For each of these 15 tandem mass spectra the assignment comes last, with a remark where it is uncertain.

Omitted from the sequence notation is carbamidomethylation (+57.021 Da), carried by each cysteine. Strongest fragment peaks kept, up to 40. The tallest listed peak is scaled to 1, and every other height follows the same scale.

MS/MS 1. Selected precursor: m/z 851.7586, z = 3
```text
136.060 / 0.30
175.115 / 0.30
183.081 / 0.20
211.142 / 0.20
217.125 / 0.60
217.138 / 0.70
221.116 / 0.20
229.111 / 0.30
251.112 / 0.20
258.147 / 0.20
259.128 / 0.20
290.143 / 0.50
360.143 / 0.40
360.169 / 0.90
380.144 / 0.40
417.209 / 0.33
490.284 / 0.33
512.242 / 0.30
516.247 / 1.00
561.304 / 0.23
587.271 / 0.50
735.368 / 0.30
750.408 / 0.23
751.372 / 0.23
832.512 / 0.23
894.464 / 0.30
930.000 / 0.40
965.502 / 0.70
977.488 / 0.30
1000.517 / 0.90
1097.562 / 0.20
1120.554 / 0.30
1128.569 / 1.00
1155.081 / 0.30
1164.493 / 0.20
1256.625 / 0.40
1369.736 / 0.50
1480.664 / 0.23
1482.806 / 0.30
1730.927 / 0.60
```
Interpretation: MIDYTAAGFTLLQGAHLYAPEDR, 90%
Share of listed intensity explained: 51%
Bond coverage: 13 of 22
Organism: Escherichia coli
Order not fixed by the main ion series: M1-I2, Y4-T5, F9-T10, G14-Y18, P20-E21
Fragment annotation: 175.12 is y1, 217.14 is a2, 290.14 is y2, 360.17 is b3, 516.25 is y4, 587.27 is y5, 894.46 is y16^2+, 930.00 is y17^2+, 965.50 is y18^2+, 1097.56 is y20^2+, 1128.57 is y10, 1155.08 is y21^2+, 1256.63 is y11, 1482.81 is y13, 1730.93 is y15

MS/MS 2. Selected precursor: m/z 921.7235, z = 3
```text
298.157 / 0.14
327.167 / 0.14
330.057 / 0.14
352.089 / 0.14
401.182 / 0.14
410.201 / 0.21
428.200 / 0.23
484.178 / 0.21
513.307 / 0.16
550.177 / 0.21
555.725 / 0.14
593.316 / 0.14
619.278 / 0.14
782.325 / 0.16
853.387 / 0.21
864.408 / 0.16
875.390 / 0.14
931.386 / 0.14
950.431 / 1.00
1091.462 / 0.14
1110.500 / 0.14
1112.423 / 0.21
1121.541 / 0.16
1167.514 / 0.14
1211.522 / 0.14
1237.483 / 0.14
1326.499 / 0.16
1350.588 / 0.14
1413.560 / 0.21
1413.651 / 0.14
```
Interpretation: EQLGLPS[Phospho]SDTEISDTCPAYDEEAR, 45%; EQLGLPSS[Phospho]DTEISDTCPAYDEEAR, 25%; EQLGLPSSDT[Phospho]EISDTCPAYDEEAR, 15%
Same sequence; the site is what is uncertain.
Organism: Escherichia coli
Fragment annotation (top candidate): 352.09 is int. PS[Phospho]S, 410.20 is b4-H2O, 555.73 is y9^2+, 619.28 is y5, 782.33 is y6, 950.43 is y8, 1211.52 is y10, 1237.48 is b11, 1350.59 is b12, 1413.56 is y12

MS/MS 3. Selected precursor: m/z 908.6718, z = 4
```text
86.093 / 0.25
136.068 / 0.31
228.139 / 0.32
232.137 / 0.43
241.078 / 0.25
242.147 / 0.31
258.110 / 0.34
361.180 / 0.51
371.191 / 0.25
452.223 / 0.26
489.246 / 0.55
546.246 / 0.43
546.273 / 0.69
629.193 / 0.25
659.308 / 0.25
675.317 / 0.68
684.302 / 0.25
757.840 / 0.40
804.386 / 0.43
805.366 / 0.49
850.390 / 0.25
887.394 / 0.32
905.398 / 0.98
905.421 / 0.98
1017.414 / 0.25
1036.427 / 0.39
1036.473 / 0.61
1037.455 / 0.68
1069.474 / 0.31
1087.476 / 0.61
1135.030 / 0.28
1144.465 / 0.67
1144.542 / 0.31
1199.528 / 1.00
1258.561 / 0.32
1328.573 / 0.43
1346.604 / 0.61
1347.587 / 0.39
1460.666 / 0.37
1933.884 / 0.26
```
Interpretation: AALNADCDGQAGLQELAGNATMLFYMTEEGQEGR, 60%
Fragment annotation: 232.14 is y2, 361.18 is y3, 371.19 is int. LQE, 489.25 is y4, 546.27 is y5, 675.32 is y6, 887.39 is y8-H2O, 905.40 is y8, 1036.43 is y9, 1144.47 is b12, 1328.57 is y11-H2O

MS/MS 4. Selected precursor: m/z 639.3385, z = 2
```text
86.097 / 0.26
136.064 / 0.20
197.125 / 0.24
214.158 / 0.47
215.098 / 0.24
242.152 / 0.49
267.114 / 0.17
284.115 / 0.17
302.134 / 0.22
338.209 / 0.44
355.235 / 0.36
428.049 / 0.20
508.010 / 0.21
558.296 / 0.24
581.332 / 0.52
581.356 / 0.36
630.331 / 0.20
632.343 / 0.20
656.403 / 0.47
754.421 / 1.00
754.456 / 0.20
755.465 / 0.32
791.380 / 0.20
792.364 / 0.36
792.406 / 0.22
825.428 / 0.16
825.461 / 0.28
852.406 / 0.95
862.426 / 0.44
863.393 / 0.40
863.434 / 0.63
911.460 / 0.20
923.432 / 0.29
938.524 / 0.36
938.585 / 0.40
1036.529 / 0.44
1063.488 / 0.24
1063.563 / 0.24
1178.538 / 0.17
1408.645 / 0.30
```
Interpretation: QLLAPVNSIS[Phospho]R, 50%; QLLAPVNS[Phospho]ISR, 40%
Same sequence; the site is what is uncertain.
Organism: Escherichia coli
Fragment annotation (top candidate): 86.10 is imm L/I, 214.16 is a2, 242.15 is b2, 338.21 is b3-NH3, 355.24 is b3, 630.33 is prec-H2O^2+, 754.42 is y7-H3PO4, 825.46 is y8-H3PO4, 852.41 is y7, 1036.53 is y9

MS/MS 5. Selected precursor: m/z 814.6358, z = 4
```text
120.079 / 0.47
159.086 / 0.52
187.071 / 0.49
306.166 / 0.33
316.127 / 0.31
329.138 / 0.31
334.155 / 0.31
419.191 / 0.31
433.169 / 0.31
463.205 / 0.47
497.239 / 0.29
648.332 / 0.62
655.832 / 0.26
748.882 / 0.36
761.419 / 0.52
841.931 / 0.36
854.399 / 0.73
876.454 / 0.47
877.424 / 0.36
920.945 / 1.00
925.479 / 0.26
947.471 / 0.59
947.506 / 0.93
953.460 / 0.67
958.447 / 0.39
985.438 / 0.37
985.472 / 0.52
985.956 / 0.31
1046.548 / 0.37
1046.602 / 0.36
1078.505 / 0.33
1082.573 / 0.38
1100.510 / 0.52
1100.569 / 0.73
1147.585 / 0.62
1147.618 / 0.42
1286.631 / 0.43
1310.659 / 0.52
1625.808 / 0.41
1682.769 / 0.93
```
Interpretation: AAGEKPENGVFWESAGEGEYTVADITKEDR, 99%
Share of listed intensity explained: 60%
Bond coverage: 15 of 29
Organism: Escherichia coli
Order not fixed by the main ion series: A1-G9, G16-E19, T26-K27, E28-R30
Fragment annotation: 120.08 is imm F, 187.07 is int. GE, 316.13 is int. WE, 334.16 is int. FW, 419.19 is y3, 497.24 is int. PENGV, 648.33 is y5, 655.83 is y11^2+, 761.42 is y6, 854.40 is b9, 876.45 is y7, 877.42 is y16^2+, 920.95 is y17^2+, 925.48 is a10, 947.47 is y8, 953.46 is b10, 985.44 is y18^2+, 1046.55 is y9, 1078.51 is y19^2+, 1147.59 is y10, 1286.63 is b12, 1310.66 is y11, 1682.77 is y15

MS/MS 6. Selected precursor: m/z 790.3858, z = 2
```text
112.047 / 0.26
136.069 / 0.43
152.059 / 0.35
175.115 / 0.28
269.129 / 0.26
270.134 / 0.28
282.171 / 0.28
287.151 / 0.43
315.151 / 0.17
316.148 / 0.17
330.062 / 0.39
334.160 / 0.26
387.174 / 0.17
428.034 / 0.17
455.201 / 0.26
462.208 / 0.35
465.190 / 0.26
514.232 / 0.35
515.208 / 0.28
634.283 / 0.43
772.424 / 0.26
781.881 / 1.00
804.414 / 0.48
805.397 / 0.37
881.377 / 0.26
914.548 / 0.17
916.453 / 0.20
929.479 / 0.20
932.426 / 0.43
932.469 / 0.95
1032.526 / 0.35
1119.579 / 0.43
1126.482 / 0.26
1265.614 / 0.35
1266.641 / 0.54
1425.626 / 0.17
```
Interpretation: QWFSVQGITEDNR, 90%
Share of listed intensity explained: 16%
Bond coverage: 4 of 12
Organism: Escherichia coli
Order not fixed by the main ion series: Q1-W2, S4-V5, Q6-I8, T9-R13
Fragment annotation: 287.15 is a2, 462.21 is b3, 634.28 is y5, 932.43 is y8, 1265.61 is y11

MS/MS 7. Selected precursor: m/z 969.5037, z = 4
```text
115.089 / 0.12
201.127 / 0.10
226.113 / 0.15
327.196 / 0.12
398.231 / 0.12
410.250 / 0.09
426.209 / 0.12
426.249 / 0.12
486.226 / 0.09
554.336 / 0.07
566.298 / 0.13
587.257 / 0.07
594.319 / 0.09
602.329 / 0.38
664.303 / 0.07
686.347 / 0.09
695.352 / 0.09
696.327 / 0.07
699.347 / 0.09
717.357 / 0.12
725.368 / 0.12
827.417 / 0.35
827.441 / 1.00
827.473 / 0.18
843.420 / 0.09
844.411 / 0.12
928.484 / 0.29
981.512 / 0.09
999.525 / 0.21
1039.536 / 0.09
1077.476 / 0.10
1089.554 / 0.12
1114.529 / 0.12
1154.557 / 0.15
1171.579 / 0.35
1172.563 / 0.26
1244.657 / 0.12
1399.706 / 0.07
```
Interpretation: SGPLAQYIVEDIYVSGVKEENITVVGDATPQPSSVGR, 90%
Share of listed intensity explained: 51%
Bond coverage: 9 of 36
Organism: Escherichia coli
Order not fixed by the main ion series: S1-Y7, I8-V17, K18-E20, N21-V25, P30-Q31, P32-R37
Fragment annotation: 602.33 is y6, 695.35 is y20^3+, 699.35 is b7-H2O, 717.36 is b7, 827.44 is y8, 928.48 is y9, 981.51 is y10-H2O, 999.53 is y10, 1089.55 is b20^2+, 1114.53 is y11, 1154.56 is y12-NH3, 1171.58 is y12, 1244.66 is b23-H2O^2+

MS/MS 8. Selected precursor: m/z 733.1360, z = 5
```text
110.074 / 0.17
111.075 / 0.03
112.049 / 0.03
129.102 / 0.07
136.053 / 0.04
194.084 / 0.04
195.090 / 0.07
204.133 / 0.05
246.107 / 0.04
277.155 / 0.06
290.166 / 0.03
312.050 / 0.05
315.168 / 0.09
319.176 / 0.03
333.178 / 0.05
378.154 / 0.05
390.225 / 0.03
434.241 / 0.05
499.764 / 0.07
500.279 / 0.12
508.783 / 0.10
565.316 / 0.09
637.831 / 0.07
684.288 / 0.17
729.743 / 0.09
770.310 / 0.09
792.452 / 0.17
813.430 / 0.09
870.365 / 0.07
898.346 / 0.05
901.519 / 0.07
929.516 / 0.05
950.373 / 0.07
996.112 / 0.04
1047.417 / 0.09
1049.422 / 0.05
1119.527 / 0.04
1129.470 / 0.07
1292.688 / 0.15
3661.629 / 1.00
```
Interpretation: HGIRLTNHSLYLYGHCAEGDCREDEHAHEGK, 90%
Share of listed intensity explained: 80%
Bond coverage: 14 of 30
Organism: Escherichia coli
Order not fixed by the main ion series: H1-G2, I3-N7, L12-Y13, A17-E18, G19-D20, C21-H28, G30-K31
Fragment annotation: 110.07 is imm H, 111.08 is imm H isotope, 129.10 is y1-H2O, 195.09 is b2, 204.13 is y2, 277.16 is int. LY, 290.17 is b3-H2O, 315.17 is y3-H2O, 333.18 is y3, 499.76 is b9-H2O^2+, 508.78 is b9^2+, 565.32 is b10^2+, 637.83 is b11-H2O^2+, 684.29 is y11^2+, 729.74 is prec-NH3^5+, 770.31 is y13^2+, 792.45 is b7, 813.43 is b14^2+, 870.37 is y15^2+, 901.52 is a8, 929.52 is b8, 950.37 is y16^2+, 1047.42 is y18^2+, 1292.69 is b11, 3661.63 is prec

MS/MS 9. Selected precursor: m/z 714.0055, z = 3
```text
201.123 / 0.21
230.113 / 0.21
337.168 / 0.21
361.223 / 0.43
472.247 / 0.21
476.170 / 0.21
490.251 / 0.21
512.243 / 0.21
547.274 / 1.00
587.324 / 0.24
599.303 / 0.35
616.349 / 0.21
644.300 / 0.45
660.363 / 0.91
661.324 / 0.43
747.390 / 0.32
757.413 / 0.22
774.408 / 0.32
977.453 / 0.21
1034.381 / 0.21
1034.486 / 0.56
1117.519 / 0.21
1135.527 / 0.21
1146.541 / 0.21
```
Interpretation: SGANIAFIACTGDDSIGESVR, 90%
Share of listed intensity explained: 74%
Bond coverage: 10 of 20
Organism: Escherichia coli
Order not fixed by the main ion series: S1-F7, A9-C10, S19-R21
Fragment annotation: 201.12 is int. SI, 361.22 is y3, 472.25 is y4-H2O, 490.25 is y4, 547.27 is y5, 644.30 is b7-NH3, 660.36 is y6, 661.32 is b7, 747.39 is y7, 774.41 is b8, 977.45 is y9, 1034.49 is y10, 1117.52 is y11-H2O, 1135.53 is y11, 1146.54 is b12-NH3

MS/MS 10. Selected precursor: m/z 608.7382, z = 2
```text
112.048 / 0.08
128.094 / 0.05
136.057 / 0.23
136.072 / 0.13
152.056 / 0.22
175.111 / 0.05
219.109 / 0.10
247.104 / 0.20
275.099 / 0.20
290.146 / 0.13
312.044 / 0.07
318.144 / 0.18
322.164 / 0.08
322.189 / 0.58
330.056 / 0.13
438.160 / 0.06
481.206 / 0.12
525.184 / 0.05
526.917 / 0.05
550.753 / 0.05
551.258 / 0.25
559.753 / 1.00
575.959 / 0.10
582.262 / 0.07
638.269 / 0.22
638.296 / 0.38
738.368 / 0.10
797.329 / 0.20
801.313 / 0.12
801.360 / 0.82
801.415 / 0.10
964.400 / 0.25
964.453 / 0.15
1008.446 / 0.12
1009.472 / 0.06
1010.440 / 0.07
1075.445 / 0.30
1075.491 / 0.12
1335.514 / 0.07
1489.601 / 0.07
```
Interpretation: AT[Phospho]YYSNDFR, 99%
Share of listed intensity explained: 49%
Bond coverage: 5 of 8
Organism: Escherichia coli
Order not fixed by the main ion series: A1-T2, N6-D7, F8-R9
Fragment annotation: 318.14 is b3-H3PO4, 322.19 is y2, 481.21 is b4-H3PO4, 551.26 is y4, 559.75 is prec-H3PO4^2+, 638.30 is y5, 801.36 is y6, 964.40 is y7

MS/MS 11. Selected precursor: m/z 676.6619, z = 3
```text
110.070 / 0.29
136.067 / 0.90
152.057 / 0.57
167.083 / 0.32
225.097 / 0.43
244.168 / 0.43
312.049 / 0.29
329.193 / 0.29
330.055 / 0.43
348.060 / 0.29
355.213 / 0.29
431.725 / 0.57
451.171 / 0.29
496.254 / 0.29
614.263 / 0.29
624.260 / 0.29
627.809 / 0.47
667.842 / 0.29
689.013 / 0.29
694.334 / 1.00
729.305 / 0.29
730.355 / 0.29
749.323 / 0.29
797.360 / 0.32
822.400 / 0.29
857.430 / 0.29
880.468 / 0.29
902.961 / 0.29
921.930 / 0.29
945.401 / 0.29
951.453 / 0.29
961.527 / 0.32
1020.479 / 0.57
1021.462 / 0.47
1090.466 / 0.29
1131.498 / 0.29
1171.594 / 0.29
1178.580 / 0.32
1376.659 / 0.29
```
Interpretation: SHLKDPTTQYYTGEYPK, 90%
Share of listed intensity explained: 35%
Bond coverage: 6 of 16
Organism: Escherichia coli
Order not fixed by the main ion series: S1-H2, L3-T8, T12-Y15, P16-K17
Fragment annotation: 110.07 is imm H, 225.10 is b2, 244.17 is y2, 431.73 is b8-H2O^2+, 496.25 is b9-NH3^2+, 667.84 is b11^2+, 694.33 is y6, 857.43 is y7, 880.47 is b8, 1020.48 is y8, 1131.50 is y9-NH3, 1171.59 is b10

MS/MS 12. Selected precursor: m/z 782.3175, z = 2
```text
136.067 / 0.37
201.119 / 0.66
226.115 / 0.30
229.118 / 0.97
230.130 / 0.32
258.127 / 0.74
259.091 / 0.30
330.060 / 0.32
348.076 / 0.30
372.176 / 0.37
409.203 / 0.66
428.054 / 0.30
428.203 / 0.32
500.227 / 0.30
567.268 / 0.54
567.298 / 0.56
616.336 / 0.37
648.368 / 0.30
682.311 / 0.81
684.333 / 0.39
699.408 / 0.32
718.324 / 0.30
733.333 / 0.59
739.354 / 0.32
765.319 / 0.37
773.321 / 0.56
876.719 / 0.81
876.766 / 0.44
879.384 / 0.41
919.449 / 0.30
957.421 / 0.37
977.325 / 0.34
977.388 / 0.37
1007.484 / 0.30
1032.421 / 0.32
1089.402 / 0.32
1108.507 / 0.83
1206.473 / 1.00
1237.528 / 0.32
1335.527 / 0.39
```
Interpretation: DLETQS[Phospho]QDGTFDK, 98%
Share of listed intensity explained: 39%
Bond coverage: 5 of 12
Organism: Escherichia coli
Order not fixed by the main ion series: D1-L2, T4-Q7, G9-T10, F11-K13
Fragment annotation: 229.12 is b2, 409.20 is y3, 567.27 is y5, 682.31 is y6, 733.33 is prec-H3PO4^2+, 773.32 is prec-H2O^2+, 879.38 is y8-H3PO4, 1108.51 is y10-H3PO4, 1206.47 is y10, 1237.53 is y11-H3PO4, 1335.53 is y11

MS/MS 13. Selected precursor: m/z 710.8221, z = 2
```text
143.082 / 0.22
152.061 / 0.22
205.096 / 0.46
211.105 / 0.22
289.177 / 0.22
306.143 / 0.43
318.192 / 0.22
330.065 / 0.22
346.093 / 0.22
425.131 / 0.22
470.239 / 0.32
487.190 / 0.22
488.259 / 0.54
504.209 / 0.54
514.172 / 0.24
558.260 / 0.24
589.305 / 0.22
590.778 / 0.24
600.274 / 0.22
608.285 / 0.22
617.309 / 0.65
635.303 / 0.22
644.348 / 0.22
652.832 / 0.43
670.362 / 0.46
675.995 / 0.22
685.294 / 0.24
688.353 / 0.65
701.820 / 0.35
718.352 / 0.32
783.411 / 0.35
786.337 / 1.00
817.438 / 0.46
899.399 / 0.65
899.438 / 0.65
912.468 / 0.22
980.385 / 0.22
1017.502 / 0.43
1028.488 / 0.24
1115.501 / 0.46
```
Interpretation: GFTSEITVTS[Phospho]NGK, 65%; GFTSEITVT[Phospho]SNGK, 25%
Same sequence; the site is what is uncertain.
Organism: Escherichia coli
Fragment annotation (top candidate): 205.10 is b2, 306.14 is b3, 504.21 is b5-H2O, 558.26 is y10^2+, 600.27 is y11-NH3^2+, 635.30 is b6, 685.29 is y6, 688.35 is y7-H3PO4, 701.82 is prec-H2O^2+, 718.35 is b7-H2O, 786.34 is y7, 899.44 is y8, 1017.50 is y10-H3PO4, 1115.50 is y10

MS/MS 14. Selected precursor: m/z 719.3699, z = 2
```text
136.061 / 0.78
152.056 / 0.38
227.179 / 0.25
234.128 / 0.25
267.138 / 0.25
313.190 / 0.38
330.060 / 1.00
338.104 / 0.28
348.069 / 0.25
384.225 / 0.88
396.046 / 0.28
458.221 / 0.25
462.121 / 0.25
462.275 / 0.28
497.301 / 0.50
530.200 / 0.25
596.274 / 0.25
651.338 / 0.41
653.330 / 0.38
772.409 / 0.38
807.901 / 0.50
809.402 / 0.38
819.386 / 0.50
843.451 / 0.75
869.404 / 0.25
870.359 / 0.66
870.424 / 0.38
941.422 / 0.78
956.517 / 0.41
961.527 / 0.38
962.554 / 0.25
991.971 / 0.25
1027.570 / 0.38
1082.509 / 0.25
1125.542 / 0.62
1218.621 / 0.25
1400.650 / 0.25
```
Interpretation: ALQAIAGPFS[Phospho]QVR, 90%
Share of listed intensity explained: 33%
Bond coverage: 3 of 12
Organism: Escherichia coli
Order not fixed by the main ion series: A1-Q3, A6-R13
Fragment annotation: 313.19 is b3, 384.23 is b4, 497.30 is b5, 772.41 is y7-H3PO4, 843.45 is y8-H3PO4, 941.42 is y8, 956.52 is y9-H3PO4, 1027.57 is y10-H3PO4, 1125.54 is y10

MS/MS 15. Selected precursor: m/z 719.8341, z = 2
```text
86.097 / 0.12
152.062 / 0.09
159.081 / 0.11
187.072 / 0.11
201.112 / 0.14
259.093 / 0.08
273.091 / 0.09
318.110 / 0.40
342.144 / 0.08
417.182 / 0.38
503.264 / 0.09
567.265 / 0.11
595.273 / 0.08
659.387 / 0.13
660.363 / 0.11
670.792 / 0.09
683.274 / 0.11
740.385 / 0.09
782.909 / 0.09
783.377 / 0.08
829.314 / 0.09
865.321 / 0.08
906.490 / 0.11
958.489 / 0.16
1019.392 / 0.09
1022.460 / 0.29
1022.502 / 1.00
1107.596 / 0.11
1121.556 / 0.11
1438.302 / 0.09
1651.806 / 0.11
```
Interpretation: DAMVPMGGLLCM[Oxidation]K, 85%
Share of listed intensity explained: 31%
Bond coverage: 4 of 12
Organism: Escherichia coli
Order not fixed by the main ion series: D1-A2, P5-L9, L10-K13
Fragment annotation: 86.10 is imm L/I, 187.07 is b2, 318.11 is b3, 417.18 is b4, 503.26 is y4-CH4SO, 567.27 is y4, 958.49 is y9-CH4SO, 1121.56 is y10

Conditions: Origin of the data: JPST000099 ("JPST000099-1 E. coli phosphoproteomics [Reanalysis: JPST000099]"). The sample comes from Escherichia coli. Cleavage enzyme: trypsin. The instrument was TripleTOF 5600.